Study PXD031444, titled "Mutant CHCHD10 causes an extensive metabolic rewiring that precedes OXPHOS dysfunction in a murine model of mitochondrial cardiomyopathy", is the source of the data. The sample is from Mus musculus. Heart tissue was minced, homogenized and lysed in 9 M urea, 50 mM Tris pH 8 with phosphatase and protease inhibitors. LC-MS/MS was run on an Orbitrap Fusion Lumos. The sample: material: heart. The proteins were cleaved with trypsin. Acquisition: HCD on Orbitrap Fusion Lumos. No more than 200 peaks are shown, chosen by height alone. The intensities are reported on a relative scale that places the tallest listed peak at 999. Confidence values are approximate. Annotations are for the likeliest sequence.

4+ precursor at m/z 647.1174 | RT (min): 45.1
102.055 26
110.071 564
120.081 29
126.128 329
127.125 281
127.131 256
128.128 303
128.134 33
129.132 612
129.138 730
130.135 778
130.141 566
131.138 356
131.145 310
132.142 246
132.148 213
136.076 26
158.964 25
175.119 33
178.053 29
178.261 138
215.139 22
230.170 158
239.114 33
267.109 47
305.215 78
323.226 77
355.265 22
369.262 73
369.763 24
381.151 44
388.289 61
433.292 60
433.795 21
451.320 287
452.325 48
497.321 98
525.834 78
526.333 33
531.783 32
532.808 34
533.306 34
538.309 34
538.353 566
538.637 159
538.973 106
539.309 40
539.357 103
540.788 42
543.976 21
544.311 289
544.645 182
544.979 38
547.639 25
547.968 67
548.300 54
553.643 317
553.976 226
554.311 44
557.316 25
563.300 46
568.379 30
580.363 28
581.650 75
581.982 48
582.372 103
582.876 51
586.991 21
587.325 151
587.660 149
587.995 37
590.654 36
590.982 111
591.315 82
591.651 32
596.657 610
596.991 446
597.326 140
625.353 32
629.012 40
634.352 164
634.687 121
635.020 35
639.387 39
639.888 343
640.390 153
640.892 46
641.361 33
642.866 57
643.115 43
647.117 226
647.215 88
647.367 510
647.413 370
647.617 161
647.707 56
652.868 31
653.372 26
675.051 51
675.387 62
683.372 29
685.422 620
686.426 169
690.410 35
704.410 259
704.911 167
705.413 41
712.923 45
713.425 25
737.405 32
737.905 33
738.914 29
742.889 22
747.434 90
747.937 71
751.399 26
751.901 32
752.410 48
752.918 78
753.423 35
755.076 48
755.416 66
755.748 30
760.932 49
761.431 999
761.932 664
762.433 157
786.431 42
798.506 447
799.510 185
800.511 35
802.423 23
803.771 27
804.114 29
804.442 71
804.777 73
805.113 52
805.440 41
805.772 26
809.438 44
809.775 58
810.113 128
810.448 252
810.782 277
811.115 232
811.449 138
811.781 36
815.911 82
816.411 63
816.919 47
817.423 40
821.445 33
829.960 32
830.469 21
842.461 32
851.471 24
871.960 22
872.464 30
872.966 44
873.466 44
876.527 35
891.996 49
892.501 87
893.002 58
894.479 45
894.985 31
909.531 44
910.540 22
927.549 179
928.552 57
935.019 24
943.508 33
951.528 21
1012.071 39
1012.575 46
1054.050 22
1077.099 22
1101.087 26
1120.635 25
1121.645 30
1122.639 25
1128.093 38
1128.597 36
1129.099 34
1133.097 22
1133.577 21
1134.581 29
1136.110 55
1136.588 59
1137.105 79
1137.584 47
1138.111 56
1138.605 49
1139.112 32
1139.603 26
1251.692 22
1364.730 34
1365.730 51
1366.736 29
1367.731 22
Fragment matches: 102.06 Imm-E, 110.07 Imm-H, 120.08 Imm-F, 126.13 reporter, 127.13 reporter, 127.13 reporter, 128.13 reporter, 128.13 reporter, 129.13 reporter, 129.14 reporter, 130.14 reporter, 130.14 reporter, 131.14 reporter, 131.15 reporter, 132.14 reporter, 132.15 reporter, 239.11 int(HE-28), 267.11 int(HE), 305.22 cleaved tag, 369.26 b1^2, 369.76 b1^2 13C, 381.15 int(ENH), 433.29 b2^2, 433.80 b2^2 13C, 451.32 y1, 452.33 y1 13C, 497.32 b3^2, 525.83 b4^2, 526.33 b4^2 13C, 532.81 y6^2, 533.31 y6^2 13C, 538.35 y2, 553.64 b9^3, 553.98 b9^3 13C, 554.31 b9^3 13C2, 582.37 b5^2, 582.88 b5^2 13C, 596.66 b10^3, 596.99 b10^3 13C, 597.33 b10^3 13C2, 634.35 b11^3, 634.69 b11^3 13C, 635.02 b11^3 13C2, 639.89 b6^2, 640.39 b6^2 13C, 640.89 b6^2 13C2, 642.87 p-17^4, 643.12 p-17^4 13C, 647.12 p^4, 647.37 p^4 13C, 647.62 p^4 13C2, 683.37 b12^3, 685.42 y3, 686.43 y3 13C, 704.41 b7^2, 704.91 b7^2 13C, 705.41 b7^2 13C2, 752.92 b8-17^2, 753.42 b8-17^2 13C, 761.43 b8^2, 761.93 b8^2 13C, 762.43 b8^2 13C2, 798.51 y4, 799.51 y4 13C, 800.51 y4 13C2, 821.45 b9-17^2, 829.96 b9^2, 830.47 b9^2 13C, 894.48 b10^2, 894.99 b10^2 13C, 909.53 y5-18, 910.54 y5-18 13C, 927.55 y5, 928.55 y5 13C
Match: [+304.2071]-K[+304.2071]QQGLDENHELFSK[+304.2071]
Probability correct: 99%
Modified residues: a TMTpro tag on the N-terminus, a TMTpro tag on K1 and a TMTpro tag on K14; Formula: C96[13C]21H188N24[15N]6O34; Calculated mass: 2584.4431 Da; Intensity explained: 67%; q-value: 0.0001; Neutral mass: 2584.440 Da; Stretches of unproven order: none